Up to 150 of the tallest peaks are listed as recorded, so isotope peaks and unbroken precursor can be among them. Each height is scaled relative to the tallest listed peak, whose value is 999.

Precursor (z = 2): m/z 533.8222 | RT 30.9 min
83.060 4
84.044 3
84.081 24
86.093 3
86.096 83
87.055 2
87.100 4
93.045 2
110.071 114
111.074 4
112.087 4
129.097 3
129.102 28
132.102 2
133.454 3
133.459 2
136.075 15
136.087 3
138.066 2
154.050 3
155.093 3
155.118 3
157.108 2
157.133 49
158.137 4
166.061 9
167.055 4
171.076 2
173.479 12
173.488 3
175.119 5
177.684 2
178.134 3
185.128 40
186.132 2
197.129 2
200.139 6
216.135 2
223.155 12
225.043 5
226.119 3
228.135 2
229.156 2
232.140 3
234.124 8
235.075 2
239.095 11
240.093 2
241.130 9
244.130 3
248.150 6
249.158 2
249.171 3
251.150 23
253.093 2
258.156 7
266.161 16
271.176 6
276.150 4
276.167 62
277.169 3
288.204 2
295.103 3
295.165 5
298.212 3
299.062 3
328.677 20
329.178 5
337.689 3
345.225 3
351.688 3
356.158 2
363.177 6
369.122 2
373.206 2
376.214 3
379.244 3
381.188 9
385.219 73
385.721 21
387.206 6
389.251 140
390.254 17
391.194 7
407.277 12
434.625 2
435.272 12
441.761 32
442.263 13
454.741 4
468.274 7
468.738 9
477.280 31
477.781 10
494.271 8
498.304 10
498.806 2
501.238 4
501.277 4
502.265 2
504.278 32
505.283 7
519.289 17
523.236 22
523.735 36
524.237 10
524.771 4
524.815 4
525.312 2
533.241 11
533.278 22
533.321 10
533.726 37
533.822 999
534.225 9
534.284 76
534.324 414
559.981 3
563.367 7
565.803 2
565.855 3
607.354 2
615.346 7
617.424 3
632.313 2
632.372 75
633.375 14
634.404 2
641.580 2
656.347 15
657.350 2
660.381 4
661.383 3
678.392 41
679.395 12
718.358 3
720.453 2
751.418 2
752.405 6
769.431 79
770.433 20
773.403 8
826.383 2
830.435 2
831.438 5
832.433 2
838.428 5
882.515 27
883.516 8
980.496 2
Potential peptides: {"ALLHKDTRL": 0.99}
Modified residues: none
Formula: C47H83N15O13
Theoretical neutral mass: 1065.6295 Da
Backbone bonds with an ion: 8 of 8
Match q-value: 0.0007
Protein match: Midnolin (MIDN, Q504T8)
Species: Homo sapiens
Measured neutral mass: 1065.630 Da
Fragment ions:
132.102	y1 +L
288.204	y2 +R
389.251	y3 +T
504.278	y4 +D
632.372	y5 +K
769.431	y6 +H
385.219	y6^2
882.515	y7 +L
441.761	y7^2
498.304	y8^2 +L
185.128	b2 +AL
298.212	b3 +L
435.272	b4 +H
563.367	b5 +K
678.392	b6 +D
468.274	b8^2 +TR
271.176	y2-17
244.130	y4-17^2
615.346	y5-17
751.418	y6-18
752.405	y6-17
376.214	y6-18^2
660.381	b6-18
157.133	a2
407.277	a4
524.815	precursor-18^2
533.822	precursor^2
223.155	internal-LH-28
251.150	internal-LH
258.156	internal-TR
266.161	internal-HK
379.244	internal-LHK
381.188	internal-HKD
494.271	internal-LHKD
501.277	internal-KDTR
84.081	Imm-K-17
86.096	Imm-L/I
110.071	Imm-H
112.087	Imm-R-17
87.100	Imm-L/I M+1
111.074	Imm-H M+1
158.137	a2 M+1
186.132	b2 M+1
385.721	y6^2 M+1
390.254	y3 M+1
442.263	y7^2 M+1
498.806	y8^2 M+1
505.283	y4 M+1
525.312	precursor-18^2 M+1
534.324	precursor^2 M+1
633.375	y5 M+1
661.383	b6-18 M+1
679.395	b6 M+1
770.433	y6 M+1
883.516	y7 M+1

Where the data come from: Sample source (organism): Homo sapiens. Recorded for this sample: run type: fraction series; strain: SK-N-MC expressing HLA-A*02:01; material: cells; health: Ewing sarcoma; treatment: interferon gamma; dose: 100 IU/mL; time: 24 h; extract: HLA class I peptides (bb7.2 immunoprecipitation); fraction: 5. The experiment did not involve protease digestion of the sample. Fragment spectra were generated by HCD and measured on Orbitrap Fusion.